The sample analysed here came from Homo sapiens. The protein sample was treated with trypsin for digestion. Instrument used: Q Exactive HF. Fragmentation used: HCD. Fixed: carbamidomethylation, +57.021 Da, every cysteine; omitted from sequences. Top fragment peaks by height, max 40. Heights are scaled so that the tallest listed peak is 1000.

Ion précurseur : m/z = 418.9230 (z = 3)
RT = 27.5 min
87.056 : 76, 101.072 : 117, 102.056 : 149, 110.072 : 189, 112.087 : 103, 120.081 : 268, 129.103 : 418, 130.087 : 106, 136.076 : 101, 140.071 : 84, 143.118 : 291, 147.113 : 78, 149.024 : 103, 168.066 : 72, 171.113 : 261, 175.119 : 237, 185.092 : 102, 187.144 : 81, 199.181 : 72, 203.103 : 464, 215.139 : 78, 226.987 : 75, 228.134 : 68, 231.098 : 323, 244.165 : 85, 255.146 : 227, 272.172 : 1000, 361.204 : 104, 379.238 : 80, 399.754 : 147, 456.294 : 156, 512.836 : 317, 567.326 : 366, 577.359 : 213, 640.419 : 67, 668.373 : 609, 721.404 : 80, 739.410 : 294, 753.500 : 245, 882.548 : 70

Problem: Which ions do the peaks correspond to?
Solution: 175.12 [y1 +R], 272.17 [y2 +P], 399.75 [y6²⁺], 456.29 [y7²⁺ +I], 512.84 [y8²⁺ +L], 577.36 [y9²⁺ +E], 231.10 [b2 +TE], 255.15 [y2-NH3], 203.10 [a2], 102.06 [immonium E], 112.09 [immonium R-NH3]

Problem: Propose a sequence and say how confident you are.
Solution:
* TELIKRIEPR, probability 99%

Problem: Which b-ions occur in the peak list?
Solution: b2.